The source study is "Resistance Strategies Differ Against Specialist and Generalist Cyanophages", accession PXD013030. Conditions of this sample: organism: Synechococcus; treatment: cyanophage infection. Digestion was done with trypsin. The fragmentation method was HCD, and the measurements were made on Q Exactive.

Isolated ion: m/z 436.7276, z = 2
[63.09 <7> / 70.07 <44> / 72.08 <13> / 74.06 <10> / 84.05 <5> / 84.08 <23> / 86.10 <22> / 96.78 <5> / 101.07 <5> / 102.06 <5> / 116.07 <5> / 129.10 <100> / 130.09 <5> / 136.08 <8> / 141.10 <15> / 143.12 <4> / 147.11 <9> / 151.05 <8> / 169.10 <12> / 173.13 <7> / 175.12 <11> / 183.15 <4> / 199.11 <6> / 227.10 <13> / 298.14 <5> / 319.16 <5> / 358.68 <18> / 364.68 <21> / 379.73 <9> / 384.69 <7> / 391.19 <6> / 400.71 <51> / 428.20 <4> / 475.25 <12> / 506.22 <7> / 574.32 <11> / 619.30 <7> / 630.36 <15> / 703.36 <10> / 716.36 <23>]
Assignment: [Carbamidomethyl]-VPLDSER, highly likely, 90%
Theoretical neutral mass: 871.4399 Da
Bonds covered: 5 of 6
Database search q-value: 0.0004
Fragment annotation: 70.07 -> imm P | 72.08 -> imm V | 84.05 -> imm E-H2O | 86.10 -> imm L/I | 102.06 -> imm E | 129.10 -> a1 | 175.12 -> y1 | 358.68 -> y6²⁺ | 391.19 -> y3 | 506.22 -> y4 | 619.30 -> y5 | 716.36 -> y6